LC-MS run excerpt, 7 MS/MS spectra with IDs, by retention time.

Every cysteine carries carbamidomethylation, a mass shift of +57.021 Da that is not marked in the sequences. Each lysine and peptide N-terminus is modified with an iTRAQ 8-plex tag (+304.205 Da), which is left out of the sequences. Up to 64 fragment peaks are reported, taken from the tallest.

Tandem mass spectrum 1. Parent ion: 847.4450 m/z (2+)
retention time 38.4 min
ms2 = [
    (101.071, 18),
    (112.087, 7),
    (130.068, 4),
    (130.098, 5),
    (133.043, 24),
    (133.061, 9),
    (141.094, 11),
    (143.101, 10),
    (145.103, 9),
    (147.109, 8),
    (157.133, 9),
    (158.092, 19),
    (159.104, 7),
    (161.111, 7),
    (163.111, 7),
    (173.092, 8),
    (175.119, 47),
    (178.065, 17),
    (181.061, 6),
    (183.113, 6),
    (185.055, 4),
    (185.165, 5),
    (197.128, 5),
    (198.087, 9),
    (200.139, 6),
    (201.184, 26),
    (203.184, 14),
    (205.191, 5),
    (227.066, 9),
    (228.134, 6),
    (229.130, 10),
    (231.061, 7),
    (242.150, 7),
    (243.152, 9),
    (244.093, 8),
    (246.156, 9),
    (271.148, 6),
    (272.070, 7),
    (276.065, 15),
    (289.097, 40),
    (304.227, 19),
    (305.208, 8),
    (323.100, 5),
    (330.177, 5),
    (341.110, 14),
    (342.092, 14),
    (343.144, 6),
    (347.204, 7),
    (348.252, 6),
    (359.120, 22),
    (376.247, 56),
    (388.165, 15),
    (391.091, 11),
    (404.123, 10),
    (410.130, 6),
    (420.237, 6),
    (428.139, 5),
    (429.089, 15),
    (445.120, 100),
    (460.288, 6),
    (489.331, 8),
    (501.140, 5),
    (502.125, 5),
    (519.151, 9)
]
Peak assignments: [(175.12, "y1"), (246.16, "y2"), (347.20, "y3"), (460.29, "y4"), (376.25, "b1"), (489.33, "b2"), (158.09, "y1-NH3"), (229.13, "y2-NH3"), (330.18, "y3-NH3"), (348.25, "a1"), (359.12, "internal QDD"), (388.17, "internal CQV"), (391.09, "internal DDC"), (404.12, "internal DCQ"), (519.15, "internal QDDC"), (101.07, "imm. Q"), (112.09, "imm. R-NH3"), (133.04, "imm. C(cam)"), (305.21, "cleaved tag")]
Peptide call: AIQDDCQVITAR (prob. 99%)

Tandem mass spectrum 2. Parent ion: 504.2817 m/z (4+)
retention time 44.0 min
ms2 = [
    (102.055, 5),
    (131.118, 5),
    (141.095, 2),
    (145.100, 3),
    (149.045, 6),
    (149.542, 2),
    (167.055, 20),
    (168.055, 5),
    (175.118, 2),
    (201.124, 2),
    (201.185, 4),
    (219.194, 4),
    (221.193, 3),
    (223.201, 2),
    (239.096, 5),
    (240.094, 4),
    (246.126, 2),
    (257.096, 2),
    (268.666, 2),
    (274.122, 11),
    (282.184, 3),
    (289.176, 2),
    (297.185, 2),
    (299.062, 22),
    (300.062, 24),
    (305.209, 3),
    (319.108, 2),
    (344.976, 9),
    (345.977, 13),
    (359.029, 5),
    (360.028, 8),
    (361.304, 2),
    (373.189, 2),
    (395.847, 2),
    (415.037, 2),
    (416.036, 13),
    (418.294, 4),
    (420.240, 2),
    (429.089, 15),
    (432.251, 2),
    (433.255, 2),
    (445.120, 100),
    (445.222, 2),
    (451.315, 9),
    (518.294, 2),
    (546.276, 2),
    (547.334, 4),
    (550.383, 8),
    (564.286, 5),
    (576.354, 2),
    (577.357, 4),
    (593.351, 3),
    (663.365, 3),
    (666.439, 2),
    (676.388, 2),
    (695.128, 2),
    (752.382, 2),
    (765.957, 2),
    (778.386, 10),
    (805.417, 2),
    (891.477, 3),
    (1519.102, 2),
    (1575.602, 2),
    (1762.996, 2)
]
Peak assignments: [(451.32, "y1"), (550.38, "y2"), (676.39, "y10 2+"), (420.24, "b1"), (564.29, "b3"), (663.37, "b4"), (778.39, "b5"), (891.48, "b6"), (518.29, "y7-NH3 2+"), (546.28, "b3-H2O"), (305.21, "cleaved tag")]
Peptide call: DSGVDIAAGNM[+15.9949]LVK (prob. 90%)

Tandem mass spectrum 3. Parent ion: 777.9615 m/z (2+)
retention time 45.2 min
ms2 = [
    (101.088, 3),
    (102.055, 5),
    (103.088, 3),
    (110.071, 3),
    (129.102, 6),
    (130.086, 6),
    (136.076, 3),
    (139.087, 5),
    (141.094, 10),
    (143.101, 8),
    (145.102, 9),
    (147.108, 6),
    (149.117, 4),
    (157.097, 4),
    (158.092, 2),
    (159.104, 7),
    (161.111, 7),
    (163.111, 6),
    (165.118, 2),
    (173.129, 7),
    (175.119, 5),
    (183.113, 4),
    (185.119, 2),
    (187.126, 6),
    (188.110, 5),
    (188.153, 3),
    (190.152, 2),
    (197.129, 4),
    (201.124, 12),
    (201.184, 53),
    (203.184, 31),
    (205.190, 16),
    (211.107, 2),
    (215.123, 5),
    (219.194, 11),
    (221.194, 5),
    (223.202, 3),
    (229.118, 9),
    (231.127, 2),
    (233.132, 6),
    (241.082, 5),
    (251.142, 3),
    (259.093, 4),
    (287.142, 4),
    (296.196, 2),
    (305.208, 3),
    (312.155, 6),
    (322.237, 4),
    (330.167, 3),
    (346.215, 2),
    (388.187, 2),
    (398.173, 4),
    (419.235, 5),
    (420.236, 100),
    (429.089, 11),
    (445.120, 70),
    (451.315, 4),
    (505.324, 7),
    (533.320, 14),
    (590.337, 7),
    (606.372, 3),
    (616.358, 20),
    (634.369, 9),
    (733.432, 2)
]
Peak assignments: [(451.32, "y1"), (420.24, "b1"), (533.32, "b2"), (634.37, "b3"), (733.43, "b4"), (616.36, "b3-H2O"), (505.32, "a2"), (606.37, "a3"), (312.16, "internal TVE-H2O"), (330.17, "internal TVE"), (102.06, "imm. E"), (305.21, "cleaved tag")]
Peptide call: DLTVEELK (prob. 99%)

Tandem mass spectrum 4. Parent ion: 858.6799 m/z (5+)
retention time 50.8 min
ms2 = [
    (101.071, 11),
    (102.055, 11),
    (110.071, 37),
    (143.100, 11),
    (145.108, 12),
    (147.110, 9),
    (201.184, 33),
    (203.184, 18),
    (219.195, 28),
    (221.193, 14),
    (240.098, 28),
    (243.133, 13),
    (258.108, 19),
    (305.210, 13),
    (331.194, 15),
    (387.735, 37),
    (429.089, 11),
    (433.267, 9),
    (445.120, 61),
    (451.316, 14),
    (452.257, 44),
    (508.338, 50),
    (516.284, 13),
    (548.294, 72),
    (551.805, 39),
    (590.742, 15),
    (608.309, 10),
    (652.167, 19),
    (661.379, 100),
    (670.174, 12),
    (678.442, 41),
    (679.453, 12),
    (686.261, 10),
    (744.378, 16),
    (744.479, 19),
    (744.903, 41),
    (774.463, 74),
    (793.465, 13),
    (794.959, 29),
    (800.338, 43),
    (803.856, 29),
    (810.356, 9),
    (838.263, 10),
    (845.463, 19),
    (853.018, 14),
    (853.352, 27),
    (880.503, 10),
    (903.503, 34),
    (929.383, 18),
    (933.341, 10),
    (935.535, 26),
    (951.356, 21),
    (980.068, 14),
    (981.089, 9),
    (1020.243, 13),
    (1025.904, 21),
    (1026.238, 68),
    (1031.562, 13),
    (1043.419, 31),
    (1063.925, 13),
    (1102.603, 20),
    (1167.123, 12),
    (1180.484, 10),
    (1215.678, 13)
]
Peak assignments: [(451.32, "y1"), (508.34, "y2"), (678.44, "y4"), (433.27, "b2"), (548.29, "b3"), (661.38, "b4"), (774.46, "b5"), (903.50, "b6"), (1031.56, "b7"), (1102.60, "b8"), (1215.68, "b9"), (980.07, "b13 2+"), (608.31, "internal PPGVEQ"), (845.46, "internal PEEGK"), (101.07, "imm. Q"), (102.06, "imm. E"), (305.21, "cleaved tag"), (679.45, "y4 13C")]
Peptide call: GADILEQALPVKDPEEGKPPGVEQSNGLGK (prob. 90%)

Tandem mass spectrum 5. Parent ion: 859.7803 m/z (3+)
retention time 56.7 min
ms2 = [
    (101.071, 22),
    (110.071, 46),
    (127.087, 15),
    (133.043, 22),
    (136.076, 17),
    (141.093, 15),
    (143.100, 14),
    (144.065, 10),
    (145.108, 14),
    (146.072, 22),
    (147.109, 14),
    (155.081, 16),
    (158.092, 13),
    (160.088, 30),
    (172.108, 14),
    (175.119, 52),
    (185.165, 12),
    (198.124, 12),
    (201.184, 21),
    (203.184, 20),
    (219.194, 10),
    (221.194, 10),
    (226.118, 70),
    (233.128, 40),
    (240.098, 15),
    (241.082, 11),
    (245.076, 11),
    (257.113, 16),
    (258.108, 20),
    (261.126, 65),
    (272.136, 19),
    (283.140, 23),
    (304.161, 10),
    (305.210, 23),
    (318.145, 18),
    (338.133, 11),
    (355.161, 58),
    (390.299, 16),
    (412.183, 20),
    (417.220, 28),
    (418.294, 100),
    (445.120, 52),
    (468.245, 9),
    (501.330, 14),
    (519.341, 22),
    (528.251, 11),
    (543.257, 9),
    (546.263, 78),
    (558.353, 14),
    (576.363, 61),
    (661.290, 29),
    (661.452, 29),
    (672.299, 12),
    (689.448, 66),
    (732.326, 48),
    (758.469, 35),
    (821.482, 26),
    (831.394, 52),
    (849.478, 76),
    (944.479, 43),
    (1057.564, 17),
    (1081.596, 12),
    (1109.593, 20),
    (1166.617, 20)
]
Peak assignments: [(175.12, "y1"), (417.22, "y3"), (546.26, "y4"), (661.29, "y5"), (732.33, "y6"), (831.39, "y7"), (944.48, "y8"), (1057.56, "y9"), (418.29, "b1"), (519.34, "b2"), (576.36, "b3"), (689.45, "b4"), (849.48, "b5"), (1109.59, "b7"), (1166.62, "b8"), (158.09, "y1-NH3"), (272.14, "y2-NH3"), (528.25, "y4-H2O"), (501.33, "b2-H2O"), (558.35, "b3-H2O"), (390.30, "a1"), (661.45, "a4"), (821.48, "a5"), (1081.60, "a7"), (127.09, "internal GP-CO"), (155.08, "internal GP"), (198.12, "internal PQ-CO"), (226.12, "internal PQ"), (233.13, "internal PY-CO"), (240.10, "internal QE-H2O"), (245.08, "internal DE"), (258.11, "internal QE"), (261.13, "internal PY"), (283.14, "internal GPQ"), (318.15, "internal PYG"), (355.16, "internal PQE"), (412.18, "internal GPQE"), (468.25, "internal PQEI"), (543.26, "internal PYGPQ"), (672.30, "internal PYGPQE"), (101.07, "imm. Q"), (133.04, "imm. C(cam)"), (136.08, "imm. Y"), (305.21, "cleaved tag")]
Peptide call: ITGLCPYGPQEILVADEQNR (prob. 99%)

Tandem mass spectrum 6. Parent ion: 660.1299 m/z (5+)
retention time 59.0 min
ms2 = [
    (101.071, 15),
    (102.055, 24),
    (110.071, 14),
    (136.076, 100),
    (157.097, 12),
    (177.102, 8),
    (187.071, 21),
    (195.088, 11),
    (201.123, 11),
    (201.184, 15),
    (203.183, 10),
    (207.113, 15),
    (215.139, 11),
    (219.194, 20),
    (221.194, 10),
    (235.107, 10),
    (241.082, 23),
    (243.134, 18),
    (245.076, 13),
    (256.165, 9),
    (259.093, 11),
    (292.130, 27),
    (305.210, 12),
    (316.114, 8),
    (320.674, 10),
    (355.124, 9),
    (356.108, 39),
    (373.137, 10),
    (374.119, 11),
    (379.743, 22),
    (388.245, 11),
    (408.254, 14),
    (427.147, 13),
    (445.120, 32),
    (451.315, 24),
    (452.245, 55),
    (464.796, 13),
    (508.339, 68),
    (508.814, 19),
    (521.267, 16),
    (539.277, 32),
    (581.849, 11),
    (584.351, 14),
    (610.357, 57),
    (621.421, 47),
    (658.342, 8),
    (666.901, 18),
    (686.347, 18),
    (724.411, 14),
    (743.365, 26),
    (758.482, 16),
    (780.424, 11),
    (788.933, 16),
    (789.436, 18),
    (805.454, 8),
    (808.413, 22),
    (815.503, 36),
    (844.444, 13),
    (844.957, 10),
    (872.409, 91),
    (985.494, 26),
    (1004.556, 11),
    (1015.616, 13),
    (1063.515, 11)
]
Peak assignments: [(451.32, "y1"), (508.34, "y2"), (621.42, "y3"), (758.48, "y4"), (379.74, "y4 2+"), (815.50, "y5"), (408.25, "y5 2+"), (464.80, "y6 2+"), (1015.62, "y7"), (581.85, "y8 2+"), (610.36, "y9 2+"), (666.90, "y10 2+"), (724.41, "y11 2+"), (788.93, "y12 2+"), (452.25, "b1"), (539.28, "b2"), (686.35, "b3"), (743.37, "b4"), (872.41, "b5"), (985.49, "b6"), (780.42, "y12-NH3 2+"), (844.44, "y13-NH3 2+"), (521.27, "b2-H2O"), (808.41, "b5-CH4SO"), (187.07, "internal GE"), (195.09, "internal GH"), (201.12, "internal SL"), (207.11, "internal SF-CO"), (215.14, "internal EI-CO"), (235.11, "internal SF"), (241.08, "internal EE-H2O"), (243.13, "internal EI"), (245.08, "internal ED"), (259.09, "internal EE"), (292.13, "internal YQ"), (316.11, "internal EDA"), (355.12, "internal QED-H2O"), (356.11, "internal EED-H2O"), (373.14, "internal QED"), (374.12, "internal EED"), (101.07, "imm. Q"), (102.06, "imm. E"), (110.07, "imm. H"), (136.08, "imm. Y"), (305.21, "cleaved tag"), (789.44, "y12 2+ 13C"), (844.96, "y13-NH3 2+ 13C")]
Peptide call: M[+15.9949]SFGEIEEDAYQEDLGFSLGHLGK (prob. 99%)

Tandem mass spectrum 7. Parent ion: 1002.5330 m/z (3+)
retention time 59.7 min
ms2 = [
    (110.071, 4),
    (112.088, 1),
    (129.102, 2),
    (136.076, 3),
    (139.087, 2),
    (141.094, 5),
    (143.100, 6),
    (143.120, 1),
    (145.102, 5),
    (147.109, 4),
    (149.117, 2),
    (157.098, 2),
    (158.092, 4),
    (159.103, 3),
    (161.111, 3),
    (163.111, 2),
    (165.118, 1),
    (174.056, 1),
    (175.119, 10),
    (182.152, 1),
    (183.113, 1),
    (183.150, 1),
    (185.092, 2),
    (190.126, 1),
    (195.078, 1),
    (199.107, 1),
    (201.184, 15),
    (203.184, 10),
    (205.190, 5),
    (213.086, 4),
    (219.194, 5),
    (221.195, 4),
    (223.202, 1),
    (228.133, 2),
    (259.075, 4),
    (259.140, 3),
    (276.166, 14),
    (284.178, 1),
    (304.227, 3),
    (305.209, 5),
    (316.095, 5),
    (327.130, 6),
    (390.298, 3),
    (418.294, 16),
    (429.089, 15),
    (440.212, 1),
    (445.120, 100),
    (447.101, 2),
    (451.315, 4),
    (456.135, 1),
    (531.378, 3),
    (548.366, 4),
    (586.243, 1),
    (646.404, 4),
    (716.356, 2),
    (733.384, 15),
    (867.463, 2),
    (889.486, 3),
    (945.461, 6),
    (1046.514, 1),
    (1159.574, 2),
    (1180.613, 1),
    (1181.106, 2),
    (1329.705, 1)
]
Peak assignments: [(175.12, "y1"), (276.17, "y2"), (733.38, "y6"), (945.46, "y8"), (1046.51, "y9"), (1159.57, "y10"), (1329.71, "y12"), (1180.61, "y20 2+"), (418.29, "b1"), (531.38, "b2"), (646.40, "b3"), (889.49, "b5"), (867.46, "b12 2+"), (158.09, "y1-NH3"), (259.14, "y2-NH3"), (716.36, "y6-NH3"), (390.30, "a1"), (327.13, "internal PDN"), (440.21, "internal PDNL"), (112.09, "imm. R-NH3"), (305.21, "cleaved tag"), (1181.11, "y20 2+ 13C")]
Peptide call: IIDENNLQREFGILTPDNLTETR (prob. 99%)

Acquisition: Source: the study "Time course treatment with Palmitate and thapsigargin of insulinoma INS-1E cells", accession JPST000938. The specimen is from Rattus rattus. Rat INS-1E insulinoma cells were treated with palmitate or thapsigargin over a time course (0, 4, 16, 24 h) in biological duplicate, each set labelled with iTRAQ 8-plex. The study maps the beta-cell proteome response to lipotoxicity and ER stress. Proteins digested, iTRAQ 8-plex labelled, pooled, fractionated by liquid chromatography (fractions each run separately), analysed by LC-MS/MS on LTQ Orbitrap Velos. Recorded for this sample: material: INS-1E insulinoma cells; strain: INS-1E. Enzymatic digestion was performed using trypsin. For these measurements the instrument was LTQ Orbitrap Velos and fragmentation was done by HCD.